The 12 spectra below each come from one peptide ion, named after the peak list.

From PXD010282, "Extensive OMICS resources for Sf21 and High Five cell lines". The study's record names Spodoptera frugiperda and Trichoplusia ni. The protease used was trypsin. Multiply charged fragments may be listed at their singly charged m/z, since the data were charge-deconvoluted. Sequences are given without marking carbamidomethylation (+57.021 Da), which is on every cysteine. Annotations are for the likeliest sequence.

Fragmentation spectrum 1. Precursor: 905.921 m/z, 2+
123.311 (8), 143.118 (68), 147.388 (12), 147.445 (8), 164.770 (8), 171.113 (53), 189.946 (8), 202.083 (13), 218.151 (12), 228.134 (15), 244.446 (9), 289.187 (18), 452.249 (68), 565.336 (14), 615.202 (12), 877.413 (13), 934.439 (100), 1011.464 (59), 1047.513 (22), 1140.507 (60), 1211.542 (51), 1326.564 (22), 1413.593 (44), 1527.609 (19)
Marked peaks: 218.15 y2, 289.19 y3, 452.25 y4, 565.34 y5, 1011.46 y9, 1140.51 y10, 1211.54 y11, 1326.56 y12, 1413.59 y13, 171.11 b2, 143.12 a2, 202.08 int NS, 228.13 int LN
Leading candidate: AVLNSDAEDDSEIYAAK [almost certain, 99%]
Share of listed intensity explained: 69% | Cleavages seen: 10 of 16 | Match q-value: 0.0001 | Protein: Importin-7 isoform X1 (LOC113508374, A0A7E5X1V3)

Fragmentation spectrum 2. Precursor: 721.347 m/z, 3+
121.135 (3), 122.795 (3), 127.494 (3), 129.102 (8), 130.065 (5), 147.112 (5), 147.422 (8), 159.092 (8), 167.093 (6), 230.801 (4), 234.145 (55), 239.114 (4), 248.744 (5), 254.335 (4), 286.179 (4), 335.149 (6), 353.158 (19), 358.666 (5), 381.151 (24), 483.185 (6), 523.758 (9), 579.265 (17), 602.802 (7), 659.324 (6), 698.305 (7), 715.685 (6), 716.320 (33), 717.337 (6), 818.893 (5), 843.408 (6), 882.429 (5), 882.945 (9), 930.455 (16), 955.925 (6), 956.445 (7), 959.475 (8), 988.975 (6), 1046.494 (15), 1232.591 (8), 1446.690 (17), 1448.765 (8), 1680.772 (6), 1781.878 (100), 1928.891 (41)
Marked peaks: 147.11 y1, 234.15 y2, 579.27 y5, 716.32 y6, 358.67 y6^2, 930.46 y8, 1781.88 y15, 659.32 y17^3, 381.15 b4, 959.48 b9, 1046.49 b10, 523.76 b10^2, 1232.59 b11, 1446.69 b13, 1928.89 b17, 129.10 y1-H2O, 698.31 y6-H2O, 882.43 y15-H2O^2, 882.95 y15-NH3^2, 955.93 b17-H2O^2, 956.45 b17-NH3^2, 353.16 a4, 715.69 p-NH3^3, 239.11 int HT, 483.19 int HTED, 159.09 imm. W
Leading candidate: ADGHPRPEVSWTLHTEDSK [highly likely, 90%]
Share of listed intensity explained: 82% | Cleavages seen: 9 of 18 | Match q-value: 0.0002 | Protein: Hemolin (LOC113500009, A0A7E5W7H7)

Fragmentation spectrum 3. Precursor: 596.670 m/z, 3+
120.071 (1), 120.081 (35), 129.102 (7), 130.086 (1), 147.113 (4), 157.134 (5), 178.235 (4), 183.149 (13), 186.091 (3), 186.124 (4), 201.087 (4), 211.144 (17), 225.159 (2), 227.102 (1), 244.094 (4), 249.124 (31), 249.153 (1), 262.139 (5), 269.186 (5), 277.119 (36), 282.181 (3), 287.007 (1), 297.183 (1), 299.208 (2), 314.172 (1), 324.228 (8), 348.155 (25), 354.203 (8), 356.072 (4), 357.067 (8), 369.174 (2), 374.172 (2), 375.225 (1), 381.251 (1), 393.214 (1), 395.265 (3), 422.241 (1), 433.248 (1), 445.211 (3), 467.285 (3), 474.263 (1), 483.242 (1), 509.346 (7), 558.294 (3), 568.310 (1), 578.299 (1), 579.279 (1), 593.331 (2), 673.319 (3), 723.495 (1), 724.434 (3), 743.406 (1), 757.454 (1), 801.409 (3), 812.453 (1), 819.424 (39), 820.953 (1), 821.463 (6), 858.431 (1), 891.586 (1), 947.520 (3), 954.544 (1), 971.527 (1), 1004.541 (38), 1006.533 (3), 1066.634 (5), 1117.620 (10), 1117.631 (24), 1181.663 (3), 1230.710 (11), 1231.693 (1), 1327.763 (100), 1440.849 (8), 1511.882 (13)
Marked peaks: 147.11 y1, 262.14 y2, 375.23 y3, 593.33 y5, 819.42 y7, 947.52 y8, 474.26 y8^2, 1004.54 y9, 1117.62 y10, 1230.71 y11, 1327.76 y12, 1440.85 y13, 1511.88 y14, 277.12 b2, 348.16 b3, 558.29 b5, 1066.63 b10, 129.10 y1-H2O, 130.09 y1-NH3, 801.41 y7-H2O, 249.12 a2, 183.15 int LP-CO, 186.12 int GK, 201.09 int EA, 211.14 int LP, 227.10 int PE, 282.18 int ALP, 299.21 int IGK, 314.17 int EAL, 324.23 int LPL, 374.17 int PEF, 381.25 int PLIG, 395.27 int ALPL, 445.21 int PEFA, 509.35 int PLIGK, 673.32 int PEFALD, 120.08 imm. F
Leading candidate: FEALPLIGKPEFALDK [almost certain, 99%]
Share of listed intensity explained: 80% | Cleavages seen: 13 of 15 | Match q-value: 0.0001 | Protein: Pyrimidodiazepine synthase-like (LOC113501099, A0A7E5WB72)

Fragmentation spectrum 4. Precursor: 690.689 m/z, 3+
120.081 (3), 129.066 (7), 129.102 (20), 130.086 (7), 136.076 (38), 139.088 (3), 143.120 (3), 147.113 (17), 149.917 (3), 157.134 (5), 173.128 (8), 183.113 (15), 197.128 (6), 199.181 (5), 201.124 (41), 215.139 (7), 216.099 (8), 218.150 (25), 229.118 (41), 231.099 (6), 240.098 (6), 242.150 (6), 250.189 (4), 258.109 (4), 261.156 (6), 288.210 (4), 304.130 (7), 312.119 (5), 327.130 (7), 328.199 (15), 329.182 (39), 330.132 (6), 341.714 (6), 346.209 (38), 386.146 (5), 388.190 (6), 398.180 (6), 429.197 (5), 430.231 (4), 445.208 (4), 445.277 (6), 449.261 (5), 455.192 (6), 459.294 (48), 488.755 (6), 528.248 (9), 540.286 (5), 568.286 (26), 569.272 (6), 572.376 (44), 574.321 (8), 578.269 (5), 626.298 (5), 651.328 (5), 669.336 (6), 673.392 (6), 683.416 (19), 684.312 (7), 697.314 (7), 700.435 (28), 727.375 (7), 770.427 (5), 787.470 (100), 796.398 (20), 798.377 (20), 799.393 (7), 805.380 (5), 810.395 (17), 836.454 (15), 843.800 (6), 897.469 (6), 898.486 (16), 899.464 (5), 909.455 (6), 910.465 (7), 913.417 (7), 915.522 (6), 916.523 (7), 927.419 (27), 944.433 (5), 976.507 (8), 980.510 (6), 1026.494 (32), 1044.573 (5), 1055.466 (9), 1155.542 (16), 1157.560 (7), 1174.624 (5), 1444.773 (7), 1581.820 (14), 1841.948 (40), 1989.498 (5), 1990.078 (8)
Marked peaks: 147.11 y1, 218.15 y2, 346.21 y3, 459.29 y4, 572.38 y5, 700.44 y6, 787.47 y7, 915.52 y8, 1044.57 y9, 1444.77 y13, 1581.82 y14, 1841.95 y16, 229.12 b2, 626.30 b5, 796.40 b7, 1026.49 b9, 1155.54 b10, 578.27 b10^2, 129.10 y1-H2O, 130.09 y1-NH3, 328.20 y3-H2O, 329.18 y3-NH3, 683.42 y6-NH3, 449.26 y8-H2O^2, 569.27 b10-H2O^2, 201.12 a2, 197.13 int IT-H2O, 215.14 int IT, 216.10 int QS, 231.10 int TE, 240.10 int EQ-H2O, 242.15 int QL, 258.11 int EQ, 398.18 int PYH, 568.29 int PYHGI, 669.34 int PYHGIT, 136.08 imm. Y, 916.52 y8 iso1
Leading candidate: IDPYHGITEEQSQLIQAK [almost certain, 99%]
Share of listed intensity explained: 66% | Cleavages seen: 13 of 17 | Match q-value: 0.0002 | Protein: Uncharacterized protein LOC113499218 (LOC113499218, A0A7E5W457)

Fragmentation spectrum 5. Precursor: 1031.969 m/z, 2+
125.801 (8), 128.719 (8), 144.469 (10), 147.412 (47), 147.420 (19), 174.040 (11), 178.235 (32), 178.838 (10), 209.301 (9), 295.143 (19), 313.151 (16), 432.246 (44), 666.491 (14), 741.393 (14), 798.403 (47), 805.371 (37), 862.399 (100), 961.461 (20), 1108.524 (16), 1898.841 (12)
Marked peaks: 432.25 y4, 805.37 y7, 862.40 y8, 961.46 y9, 1108.52 y10, 1898.84 b18-H2O, 313.15 int PSQ
Leading candidate: (-17.03)-QDVPSQTTDFVGPM(+15.99)EPTSK [highly likely, 90%]
Share of listed intensity explained: 50% | Cleavages seen: 5 of 18 | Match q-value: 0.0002 | Protein: Nesprin-1-like isoform X1 (LOC113497210, A0A7E5VVT2)

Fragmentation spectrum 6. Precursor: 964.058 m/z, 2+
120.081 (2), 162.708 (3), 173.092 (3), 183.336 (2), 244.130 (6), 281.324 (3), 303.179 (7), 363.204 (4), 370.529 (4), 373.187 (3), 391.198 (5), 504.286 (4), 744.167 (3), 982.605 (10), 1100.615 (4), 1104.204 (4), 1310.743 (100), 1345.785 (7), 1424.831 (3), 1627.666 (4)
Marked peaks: 303.18 y2, 1100.62 y9, 1310.74 y11, 173.09 b2, 244.13 b3, 391.20 b4, 504.29 b5, 373.19 b4-H2O, 363.20 a4, 120.08 imm. F
Leading candidate: TAAFLLPIINTLLQDQR [highly likely, 90%]
Share of listed intensity explained: 76% | Cleavages seen: 7 of 16 | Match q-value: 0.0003 | Protein: RNA helicase (LOC113495046, A0A7E5VM76)

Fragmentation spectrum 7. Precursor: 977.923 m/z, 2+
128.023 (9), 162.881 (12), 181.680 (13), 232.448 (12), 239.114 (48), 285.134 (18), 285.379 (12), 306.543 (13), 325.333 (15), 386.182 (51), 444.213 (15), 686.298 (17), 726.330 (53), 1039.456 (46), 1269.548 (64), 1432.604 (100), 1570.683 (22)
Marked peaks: 726.33 y6, 1039.46 y9, 1269.55 y11, 1432.60 y12, 239.11 b2, 386.18 b3, 686.30 b5, 285.13 int HF
Leading candidate: THFHYTEPTDGEMSFR [highly likely, 90%]
Share of listed intensity explained: 76% | Cleavages seen: 6 of 15 | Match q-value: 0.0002

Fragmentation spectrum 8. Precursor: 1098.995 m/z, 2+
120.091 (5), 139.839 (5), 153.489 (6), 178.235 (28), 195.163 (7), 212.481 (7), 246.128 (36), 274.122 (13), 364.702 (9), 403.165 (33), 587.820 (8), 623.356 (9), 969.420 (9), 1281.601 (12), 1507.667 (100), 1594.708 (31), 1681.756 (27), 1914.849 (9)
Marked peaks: 1281.60 y10, 1507.67 y12, 1594.71 y13, 1681.76 y14, 274.12 b2, 403.17 b3, 246.13 a2
Leading candidate: CIELSSPEGQEEWLNYSR [highly likely, 90%]
Share of listed intensity explained: 72% | Cleavages seen: 6 of 17 | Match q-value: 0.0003 | Protein: NADPH-dependent diflavin oxidoreductase 1 (LOC113494677, A0A7E5VKQ7)

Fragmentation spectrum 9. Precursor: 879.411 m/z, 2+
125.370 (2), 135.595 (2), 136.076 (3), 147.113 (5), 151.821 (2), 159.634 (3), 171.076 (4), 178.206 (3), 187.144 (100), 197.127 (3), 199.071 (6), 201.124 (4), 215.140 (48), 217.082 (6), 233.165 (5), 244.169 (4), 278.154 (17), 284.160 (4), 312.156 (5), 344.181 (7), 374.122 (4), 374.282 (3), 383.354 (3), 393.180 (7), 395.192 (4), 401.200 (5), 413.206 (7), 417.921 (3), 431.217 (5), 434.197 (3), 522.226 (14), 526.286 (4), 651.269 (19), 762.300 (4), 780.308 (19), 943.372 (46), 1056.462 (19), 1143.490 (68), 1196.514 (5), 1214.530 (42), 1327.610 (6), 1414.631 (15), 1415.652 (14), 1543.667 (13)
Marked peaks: 147.11 y1, 278.15 y2, 393.18 y3, 522.23 y4, 651.27 y5, 780.31 y6, 943.37 y7, 1056.46 y8, 1143.49 y9, 1214.53 y10, 1327.61 y11, 1414.63 y12, 1543.67 y13, 215.14 b2, 344.18 b3, 431.22 b4, 762.30 y6-H2O, 1196.51 y10-H2O, 197.13 b2-H2O, 413.21 b4-H2O, 526.29 b5-H2O, 187.14 a2, 199.07 int ES-H2O, 201.12 int SL, 217.08 int ES, 374.12 int EED, 136.08 imm. Y
Leading candidate: TLESLASLYEEEDMK [almost certain, 99%]
Share of listed intensity explained: 87% | Cleavages seen: 13 of 14 | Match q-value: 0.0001

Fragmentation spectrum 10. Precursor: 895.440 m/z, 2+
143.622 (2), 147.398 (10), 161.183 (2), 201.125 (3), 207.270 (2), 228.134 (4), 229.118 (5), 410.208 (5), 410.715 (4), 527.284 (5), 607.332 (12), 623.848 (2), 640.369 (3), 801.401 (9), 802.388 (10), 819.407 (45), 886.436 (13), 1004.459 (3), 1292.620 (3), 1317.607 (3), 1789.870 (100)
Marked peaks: 607.33 y4, 819.41 y6, 229.12 b2, 527.28 b5, 640.37 b6, 801.40 y6-H2O, 802.39 y6-NH3, 1317.61 y11-NH3, 201.13 a2, 886.44 p-H2O^2, 1789.87 p, 228.13 int VQ
Leading candidate: EVVQALESDPDFRER [highly likely, 90%]
Share of listed intensity explained: 86% | Cleavages seen: 5 of 14 | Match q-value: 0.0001

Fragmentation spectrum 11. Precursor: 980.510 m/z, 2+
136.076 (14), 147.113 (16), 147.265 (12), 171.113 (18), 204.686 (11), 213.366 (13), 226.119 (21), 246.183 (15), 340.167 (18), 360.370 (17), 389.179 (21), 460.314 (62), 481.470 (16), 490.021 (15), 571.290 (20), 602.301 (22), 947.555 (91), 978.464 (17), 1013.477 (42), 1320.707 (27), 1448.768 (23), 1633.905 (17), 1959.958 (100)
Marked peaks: 147.11 y1, 246.18 y2, 460.31 y4, 947.56 y8, 1320.71 y12, 1448.77 y13, 1013.48 b11, 171.11 a2, 226.12 int PQ, 136.08 imm. Y
Leading candidate: TPGANAQTSNAPQYVTLVK [highly likely, 90%]
Share of listed intensity explained: 53% | Cleavages seen: 6 of 18 | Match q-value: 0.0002 | Protein: Host cell factor 1 (LOC113499867, A0A7E5W6G8)

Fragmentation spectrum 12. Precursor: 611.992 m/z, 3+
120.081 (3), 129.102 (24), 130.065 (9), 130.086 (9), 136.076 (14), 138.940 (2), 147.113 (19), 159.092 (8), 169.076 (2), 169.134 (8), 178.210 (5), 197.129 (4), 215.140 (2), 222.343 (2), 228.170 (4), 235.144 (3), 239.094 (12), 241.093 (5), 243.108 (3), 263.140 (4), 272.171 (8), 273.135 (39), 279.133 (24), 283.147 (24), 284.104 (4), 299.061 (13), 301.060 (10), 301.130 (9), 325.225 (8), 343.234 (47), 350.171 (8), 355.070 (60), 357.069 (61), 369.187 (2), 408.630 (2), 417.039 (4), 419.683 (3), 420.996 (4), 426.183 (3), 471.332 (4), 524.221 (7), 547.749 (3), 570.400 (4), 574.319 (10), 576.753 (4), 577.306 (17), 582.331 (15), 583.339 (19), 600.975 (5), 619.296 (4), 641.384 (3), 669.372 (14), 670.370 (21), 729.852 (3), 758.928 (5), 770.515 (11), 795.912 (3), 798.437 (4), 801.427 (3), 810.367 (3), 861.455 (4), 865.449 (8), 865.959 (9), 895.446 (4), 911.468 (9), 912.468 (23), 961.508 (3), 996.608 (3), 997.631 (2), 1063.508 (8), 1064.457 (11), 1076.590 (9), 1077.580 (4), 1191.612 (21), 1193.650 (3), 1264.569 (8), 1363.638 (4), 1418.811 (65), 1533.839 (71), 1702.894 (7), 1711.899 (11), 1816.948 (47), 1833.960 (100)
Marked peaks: 147.11 y1, 343.23 y3, 471.33 y4, 570.40 y5, 770.52 y7, 996.61 y9, 641.38 y11^2, 1418.81 y12, 1533.84 y13, 301.13 b2, 419.68 b6^2, 1064.46 b8, 1264.57 b10, 1363.64 b11, 129.10 y1-H2O, 130.09 y1-NH3, 228.17 y2-H2O, 325.23 y3-H2O, 1702.89 y14-NH3, 284.10 b2-NH3, 524.22 b8-NH3^2, 273.14 a2, 1833.96 p, 159.09 imm. W
Leading candidate: NWDHREPESIVKPVK [almost certain, 99%]
Share of listed intensity explained: 44% | Cleavages seen: 9 of 14 | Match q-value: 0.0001 | Protein: Serine/threonine-protein phosphatase PGAM5, mitochondrial (LOC113493482, A0A7E5VGB3)